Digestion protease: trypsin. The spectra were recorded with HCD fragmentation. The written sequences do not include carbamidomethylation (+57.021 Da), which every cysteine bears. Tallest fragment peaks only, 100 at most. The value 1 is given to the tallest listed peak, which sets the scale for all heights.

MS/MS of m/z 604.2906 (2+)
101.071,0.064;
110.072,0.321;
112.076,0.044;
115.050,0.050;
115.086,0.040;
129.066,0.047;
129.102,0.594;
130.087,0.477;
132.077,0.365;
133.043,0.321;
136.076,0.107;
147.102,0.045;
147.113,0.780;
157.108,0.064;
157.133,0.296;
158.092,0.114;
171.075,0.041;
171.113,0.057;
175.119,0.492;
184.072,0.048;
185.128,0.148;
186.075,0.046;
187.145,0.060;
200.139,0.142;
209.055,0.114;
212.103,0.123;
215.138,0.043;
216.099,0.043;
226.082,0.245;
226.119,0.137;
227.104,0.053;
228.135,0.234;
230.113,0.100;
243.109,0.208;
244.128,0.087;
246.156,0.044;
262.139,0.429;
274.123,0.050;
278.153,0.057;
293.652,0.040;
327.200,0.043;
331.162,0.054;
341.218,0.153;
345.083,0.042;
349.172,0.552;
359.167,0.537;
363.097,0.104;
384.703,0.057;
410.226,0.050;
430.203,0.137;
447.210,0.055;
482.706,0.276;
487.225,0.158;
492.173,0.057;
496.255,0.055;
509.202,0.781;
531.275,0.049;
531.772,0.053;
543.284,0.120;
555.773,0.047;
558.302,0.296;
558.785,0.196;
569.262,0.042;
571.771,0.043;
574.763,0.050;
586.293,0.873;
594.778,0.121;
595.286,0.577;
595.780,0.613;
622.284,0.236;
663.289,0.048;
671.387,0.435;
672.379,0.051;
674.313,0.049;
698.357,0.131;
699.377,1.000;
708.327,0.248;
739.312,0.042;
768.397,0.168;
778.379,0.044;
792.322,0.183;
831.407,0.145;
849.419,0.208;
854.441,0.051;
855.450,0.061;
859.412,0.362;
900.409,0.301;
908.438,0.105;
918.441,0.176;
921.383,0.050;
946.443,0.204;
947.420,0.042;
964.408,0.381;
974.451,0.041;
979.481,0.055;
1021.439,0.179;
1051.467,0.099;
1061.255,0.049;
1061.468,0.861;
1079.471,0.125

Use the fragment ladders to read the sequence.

The neutral mass calculated from the precursor m/z 604.2906 and charge 2+ is 1206.567 Da.

Series: y; read from: C-terminus; start: water plus a proton (19.018):
y1 147.113: +128.095 = K
y2 262.139: +115.026 = D
y3 349.172: +87.033 = S
y4 509.202: +160.030 = C(+57.02)
y5 622.284: +113.082 = L/I
y(n) 778.379: +156.095 = a gap (could be R, or G + V, in either order)
y(n) 849.419: +71.040 = A
y(n) 1051.467: +202.048 = a gap (could be D + S, in either order)
From the last y ion to the whole peptide (MH+): 156.11 = R

Take a proton (1.007) as the start and read the b series from the N-terminus:
b(n) 359.167: +358.160 = an unresolved gap
b(n) 430.203: +71.036 = A
b(n) 487.225: +57.022 = G
b(n) 586.293: +99.068 = V
b(n) 699.377: +113.084 = L/I
b(n) 859.412: +160.035 = C(+57.02)
b(n) 946.443: +87.031 = S
b(n) 1061.468: +115.025 = D
The last b ion falls 128.10 short of MH+ minus water, which corresponds to K

These singly charged ions give only part of the sequence: R<gap 202.048>AGVLCSDK. Any L could be I.

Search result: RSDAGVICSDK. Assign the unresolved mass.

202.048 = SD (calculated 202.059)
Total: 1206.566 Da calculated, 1206.567 Da from the precursor.

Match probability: 99%
Marked peaks:
  147.113 y1+
  262.139 y2+
  349.172 y3+
  509.202 y4+
  622.284 y5+
  778.379 y7+
  849.419 y8+
  1051.467 y10+
  359.167 b3+
  430.203 b4+
  487.225 b5+
  586.293 b6+
  293.652 b6++
  699.377 b7+
  859.412 b8+
  946.443 b9+
  1061.468 b10+
  129.102 y1-H2O+
  130.087 y1-NH3+
  244.128 y2-H2O+
  331.162 y3-H2O+
  492.173 y4-NH3+
  831.407 y8-H2O+
  947.420 y9-NH3+
  569.262 b6-NH3+
  558.302 a6+
  671.387 a7+
  918.441 a9+
  595.286 p-H2O++
  595.780 p-NH3++
  101.071 internal-AG-CO
  129.066 internal-AG
  228.135 internal-AGV
  274.123 internal-IC
  341.218 internal-AGVI
  345.083 internal-CSD-H2O
  363.097 internal-CSD
  133.043 immonium C(cam)